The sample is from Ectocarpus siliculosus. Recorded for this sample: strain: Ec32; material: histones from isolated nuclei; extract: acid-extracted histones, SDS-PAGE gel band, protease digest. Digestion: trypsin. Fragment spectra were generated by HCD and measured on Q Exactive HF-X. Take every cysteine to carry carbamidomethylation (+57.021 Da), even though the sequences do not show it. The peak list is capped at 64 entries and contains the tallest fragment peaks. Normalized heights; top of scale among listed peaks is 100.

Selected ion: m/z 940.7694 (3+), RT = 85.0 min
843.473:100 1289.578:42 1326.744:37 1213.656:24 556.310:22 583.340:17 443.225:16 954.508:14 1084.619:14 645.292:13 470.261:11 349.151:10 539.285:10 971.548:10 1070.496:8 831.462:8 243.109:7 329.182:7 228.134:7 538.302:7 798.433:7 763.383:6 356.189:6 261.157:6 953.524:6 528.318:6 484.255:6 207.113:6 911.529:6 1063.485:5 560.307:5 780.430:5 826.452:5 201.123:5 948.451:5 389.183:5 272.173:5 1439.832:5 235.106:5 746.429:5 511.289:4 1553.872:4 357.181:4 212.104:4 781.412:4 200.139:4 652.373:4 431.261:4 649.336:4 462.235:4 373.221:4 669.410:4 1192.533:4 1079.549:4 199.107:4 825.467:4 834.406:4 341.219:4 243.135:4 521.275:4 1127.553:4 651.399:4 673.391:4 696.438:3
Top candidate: SFNLPYQFGYTNVPEDNANFETPR - near certain
Modifications: none | Formula: C128H178N32O41 | Error: +1.3 ppm | Intensity explained: 23% | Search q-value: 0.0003 | From protein: Protein phosphatase (Esi_0111_0088, D8LCX2) | Position in protein: 378-401 | Neutral mass: 2819.286 Da
Fragment annotation:
272.173 → y2+
373.221 → y3+
649.336 → y5+
763.383 → y6+
834.406 → y7+
948.451 → y8+
1063.485 → y9+
1192.533 → y10+
1289.578 → y11+
645.292 → y11++
235.106 → b2+
349.151 → b3+
462.235 → b4+
356.189 → y3-NH3+
484.255 → y4-H2O+
207.113 → a2+
389.183 → int(PYQ)
Likely interfering peptide: SIQNIIELQPPFAAVNK, 2+, precursor 941.53. Ions: b2+ 201.123, y2+ 261.157, b3+ 329.182, y4+ 431.261, b4+ 443.225, b5+ 556.310, b7+ 798.433, y8+ 843.473, y10+ 1084.619, y11+ 1213.656, y12+ 1326.744, y13+ 1439.832, y14+ 1553.872